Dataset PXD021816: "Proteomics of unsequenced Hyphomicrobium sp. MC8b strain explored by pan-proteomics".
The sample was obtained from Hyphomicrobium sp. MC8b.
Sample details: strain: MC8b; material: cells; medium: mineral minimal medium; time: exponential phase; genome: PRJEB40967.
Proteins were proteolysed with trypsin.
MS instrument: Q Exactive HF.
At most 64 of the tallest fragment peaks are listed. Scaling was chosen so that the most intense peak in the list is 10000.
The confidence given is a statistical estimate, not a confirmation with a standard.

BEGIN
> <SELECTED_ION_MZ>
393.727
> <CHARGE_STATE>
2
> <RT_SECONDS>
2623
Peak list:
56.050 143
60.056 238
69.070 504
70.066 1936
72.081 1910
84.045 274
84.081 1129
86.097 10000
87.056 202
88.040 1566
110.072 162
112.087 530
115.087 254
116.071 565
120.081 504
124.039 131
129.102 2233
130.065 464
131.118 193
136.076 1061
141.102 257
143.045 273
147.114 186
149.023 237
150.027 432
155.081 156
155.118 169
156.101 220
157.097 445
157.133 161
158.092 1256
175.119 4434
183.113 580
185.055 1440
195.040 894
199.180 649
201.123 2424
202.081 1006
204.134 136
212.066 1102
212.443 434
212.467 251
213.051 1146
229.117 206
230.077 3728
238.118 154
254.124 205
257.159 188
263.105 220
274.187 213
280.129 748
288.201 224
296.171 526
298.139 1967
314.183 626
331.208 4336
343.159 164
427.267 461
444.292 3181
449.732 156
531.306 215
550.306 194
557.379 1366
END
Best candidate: DNLLGVR
Conf.: almost certain
Modifications: none
Chemical formula: C33H59N11O11
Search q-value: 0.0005
Fragment matches:
175.119: y1
274.187: y2
331.208: y3
444.292: y4
557.379: y5
230.077: b2
343.159: b3
158.092: y1-NH3
257.159: y2-NH3
314.183: y3-NH3
427.267: y4-NH3
212.066: b2-H2O
213.051: b2-NH3
88.040: a1
202.081: a2
129.102: internal GV-CO
157.097: internal GV
72.081: imm V
86.097: imm L/I
87.056: imm N
112.087: imm R-NH3